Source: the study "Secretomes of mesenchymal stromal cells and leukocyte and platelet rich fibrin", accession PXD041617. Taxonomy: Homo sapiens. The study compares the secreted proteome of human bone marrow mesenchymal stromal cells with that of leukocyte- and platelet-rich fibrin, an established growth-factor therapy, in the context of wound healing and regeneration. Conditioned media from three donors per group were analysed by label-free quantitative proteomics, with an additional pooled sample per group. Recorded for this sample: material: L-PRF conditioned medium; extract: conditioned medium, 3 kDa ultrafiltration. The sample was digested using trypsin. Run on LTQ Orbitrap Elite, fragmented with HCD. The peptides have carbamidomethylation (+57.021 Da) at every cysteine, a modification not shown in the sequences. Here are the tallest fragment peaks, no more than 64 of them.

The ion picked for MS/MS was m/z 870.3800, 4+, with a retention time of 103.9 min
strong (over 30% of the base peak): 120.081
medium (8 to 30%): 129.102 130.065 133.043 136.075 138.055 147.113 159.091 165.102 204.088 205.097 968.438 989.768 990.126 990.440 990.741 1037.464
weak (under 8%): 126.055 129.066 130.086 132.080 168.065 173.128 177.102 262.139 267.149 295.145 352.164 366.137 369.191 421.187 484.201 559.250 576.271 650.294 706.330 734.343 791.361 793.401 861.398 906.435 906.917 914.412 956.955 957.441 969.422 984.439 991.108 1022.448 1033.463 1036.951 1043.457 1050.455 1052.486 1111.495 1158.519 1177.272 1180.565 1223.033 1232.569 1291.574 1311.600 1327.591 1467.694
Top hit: FGFCPM(ox)AAHEEICTTNEGVMYRIGDQWDK, probability 0.98
Modifications: oxidation on M6 | Monoisotopic mass: 3477.4887 Da | Share of listed intensity explained: 52% | Bonds covered: 14 of 28 | From protein: Fibronectin (FN1, P02751) | Position in protein: 458-486 | Residues whose order the peaks leave open: F1-G2, M6-I12, T15-E17, G18-V19, Y21-R22, I23-D25, Q26-W27
Ions assigned: 120.081: immonium F, 129.102: y1-H2O, 130.086: y1-NH3, 133.043: immonium C(cam), 136.075: immonium Y, 147.113: y1, 159.091: immonium W, 177.102: a2, 205.097: b2, 262.139: y2, 352.164: b3, 559.250: y4-NH3, 576.271: y4, 734.343: y12 2+, 861.398: y7, 906.435: y15 2+, 956.955: y16 2+, 957.441: y24 3+, 989.768: y25 3+, 1036.951: y17 2+, 1180.565: y9, 1311.600: y10, 1467.694: y12